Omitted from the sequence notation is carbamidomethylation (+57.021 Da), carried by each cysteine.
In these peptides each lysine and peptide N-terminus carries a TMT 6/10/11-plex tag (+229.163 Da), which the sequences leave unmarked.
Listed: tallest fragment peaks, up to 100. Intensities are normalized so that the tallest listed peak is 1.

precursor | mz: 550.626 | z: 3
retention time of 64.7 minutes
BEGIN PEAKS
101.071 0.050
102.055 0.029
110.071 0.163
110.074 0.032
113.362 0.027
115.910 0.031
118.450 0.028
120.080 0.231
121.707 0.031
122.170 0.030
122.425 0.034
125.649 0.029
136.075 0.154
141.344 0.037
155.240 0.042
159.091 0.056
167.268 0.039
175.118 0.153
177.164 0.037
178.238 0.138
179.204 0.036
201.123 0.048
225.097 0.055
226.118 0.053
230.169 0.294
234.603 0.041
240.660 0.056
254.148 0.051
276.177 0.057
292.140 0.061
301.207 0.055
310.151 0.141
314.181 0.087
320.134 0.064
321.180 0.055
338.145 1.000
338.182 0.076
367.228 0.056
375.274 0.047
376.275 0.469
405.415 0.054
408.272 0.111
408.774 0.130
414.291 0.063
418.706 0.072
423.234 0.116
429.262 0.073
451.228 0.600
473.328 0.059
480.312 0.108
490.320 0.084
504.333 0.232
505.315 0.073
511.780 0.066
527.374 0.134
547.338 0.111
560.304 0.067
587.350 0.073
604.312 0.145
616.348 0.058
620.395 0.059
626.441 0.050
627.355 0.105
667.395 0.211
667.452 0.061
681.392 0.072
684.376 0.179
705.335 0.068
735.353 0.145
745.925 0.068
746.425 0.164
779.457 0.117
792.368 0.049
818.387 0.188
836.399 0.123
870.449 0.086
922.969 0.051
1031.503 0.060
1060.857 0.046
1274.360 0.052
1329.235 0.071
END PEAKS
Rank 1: ASSEMTFYQK
Certainty: near certain, 99%
Runners-up: -
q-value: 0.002
Species: Felis catus
Residues the ladder does not order: S2-E4
Explained peaks: 101.07 = immonium Q, 102.06 = immonium E, 120.08 = immonium F, 136.08 = immonium Y, 230.17 = whole tag, 301.21 = b1, 376.28 = y1, 504.33 = y2, 604.31 = b4, 667.40 = y3, 735.35 = b5, 818.39 = b6-H2O, 836.40 = b6

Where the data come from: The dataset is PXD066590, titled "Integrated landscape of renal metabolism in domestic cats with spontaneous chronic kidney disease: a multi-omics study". The sample originates from Felis catus. The sample: material: kidney medulla. The proteins had been digested by trypsin. Source instrument: Orbitrap Fusion Lumos.